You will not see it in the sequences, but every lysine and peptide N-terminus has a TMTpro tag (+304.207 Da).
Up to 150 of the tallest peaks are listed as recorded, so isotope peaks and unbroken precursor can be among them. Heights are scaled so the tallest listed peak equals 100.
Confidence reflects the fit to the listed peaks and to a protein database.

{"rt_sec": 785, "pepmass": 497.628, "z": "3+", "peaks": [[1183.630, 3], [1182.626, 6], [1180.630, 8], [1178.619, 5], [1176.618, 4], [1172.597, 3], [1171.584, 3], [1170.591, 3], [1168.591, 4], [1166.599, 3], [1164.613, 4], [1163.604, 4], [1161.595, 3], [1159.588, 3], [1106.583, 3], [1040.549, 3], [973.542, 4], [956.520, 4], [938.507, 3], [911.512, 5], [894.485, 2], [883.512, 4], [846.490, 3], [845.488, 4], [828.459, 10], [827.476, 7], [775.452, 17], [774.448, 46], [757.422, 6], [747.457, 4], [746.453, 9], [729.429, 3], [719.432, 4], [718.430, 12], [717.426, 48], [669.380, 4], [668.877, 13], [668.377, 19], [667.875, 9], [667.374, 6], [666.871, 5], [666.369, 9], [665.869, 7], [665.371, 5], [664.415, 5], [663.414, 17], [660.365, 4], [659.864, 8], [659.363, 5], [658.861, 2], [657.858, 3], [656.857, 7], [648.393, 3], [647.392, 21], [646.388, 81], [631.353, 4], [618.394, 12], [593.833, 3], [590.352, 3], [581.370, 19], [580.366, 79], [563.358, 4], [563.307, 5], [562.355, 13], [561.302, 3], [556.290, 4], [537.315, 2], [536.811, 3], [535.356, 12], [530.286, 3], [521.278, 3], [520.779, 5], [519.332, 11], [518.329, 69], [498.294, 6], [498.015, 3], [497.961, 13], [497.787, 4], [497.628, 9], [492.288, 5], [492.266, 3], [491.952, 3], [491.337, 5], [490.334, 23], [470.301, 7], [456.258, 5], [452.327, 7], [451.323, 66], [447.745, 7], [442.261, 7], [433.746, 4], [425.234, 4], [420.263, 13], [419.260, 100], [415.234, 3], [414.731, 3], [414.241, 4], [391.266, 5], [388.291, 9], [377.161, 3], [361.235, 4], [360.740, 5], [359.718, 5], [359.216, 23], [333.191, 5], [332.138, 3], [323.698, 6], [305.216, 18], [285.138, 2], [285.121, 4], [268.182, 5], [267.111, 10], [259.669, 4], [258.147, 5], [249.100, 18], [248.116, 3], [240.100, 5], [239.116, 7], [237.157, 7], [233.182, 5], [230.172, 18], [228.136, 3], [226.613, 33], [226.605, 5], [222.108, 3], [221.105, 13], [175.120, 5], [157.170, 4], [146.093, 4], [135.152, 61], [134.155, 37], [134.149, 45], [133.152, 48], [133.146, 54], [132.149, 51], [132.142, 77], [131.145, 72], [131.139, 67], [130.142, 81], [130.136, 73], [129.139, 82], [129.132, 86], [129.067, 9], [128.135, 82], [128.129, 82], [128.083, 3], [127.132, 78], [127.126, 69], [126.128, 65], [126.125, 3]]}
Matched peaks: y1 at 451.323; y2 at 580.366; y3 at 717.426; y3^2+ at 359.216; y4 at 845.488; y5 at 973.542; y6^2+ at 536.811; b1 at 419.260; b2 at 518.329; b3 at 646.388; b4 at 774.448; b5 at 911.512; b5^2+ at 456.258; b6 at 1040.549; b6^2+ at 520.779; y2-H2O at 562.355; y4-H2O at 827.476; y4-NH3 at 828.459; y4-H2O^2+ at 414.241; y4-NH3^2+ at 414.731; y5-NH3 at 956.520; b4-NH3 at 757.422; b5-NH3 at 894.485; b5-NH3^2+ at 447.745; a1 at 391.266; a2 at 490.334; a3 at 618.394; a4 at 746.453; a5 at 883.512; prec-NH3^3+ at 491.952; prec^3+ at 497.628; internal VQ at 228.136; internal HE-CO at 239.116; internal HE-H2O at 249.100; internal HE at 267.111; cleaved tag at 305.216; reporter at 126.125; reporter at 126.128; reporter at 127.126; reporter at 127.132; reporter at 128.129; reporter at 128.135; reporter at 129.132; reporter at 129.139; reporter at 130.136; reporter at 130.142; reporter at 131.139; reporter at 131.145; reporter at 132.142; reporter at 132.149; reporter at 133.146; reporter at 133.152; reporter at 134.149; reporter at 134.155; reporter at 135.152; y3^2+ isotope at 359.718; y4-NH3^2+ isotope at 415.234; b1 isotope at 420.263; y1 isotope at 452.327; a2 isotope at 491.337; prec-NH3^3+ isotope at 492.288; prec^3+ isotope at 497.961; prec^3+ 2nd isotope at 498.294; b2 isotope at 519.332; b6^2+ isotope at 521.278; y6^2+ isotope at 537.315; y2-H2O isotope at 563.358; y2 isotope at 581.370; b3 isotope at 647.392; b3 2nd isotope at 648.393; y3 isotope at 718.430; y3 2nd isotope at 719.432; a4 isotope at 747.457; b4 isotope at 775.452; y4 isotope at 846.490
Top hit: NVQQHEK
P(correct): 0.99
Other contenders: none
Formula: C52[13C]14H109N15[15N]4O19
Calculated mass: 1489.8498 Da
Share of listed intensity explained: 83%
Backbone bonds with an ion: 6 of 6
Precursor neutral mass: 1489.862 Da
Stretches of unproven order: none

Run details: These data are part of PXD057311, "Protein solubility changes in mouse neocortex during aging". Biological source: Mus musculus. Proteins were digested with trypsin. Spectra from Orbitrap Exploris 480, fragmentation method HCD.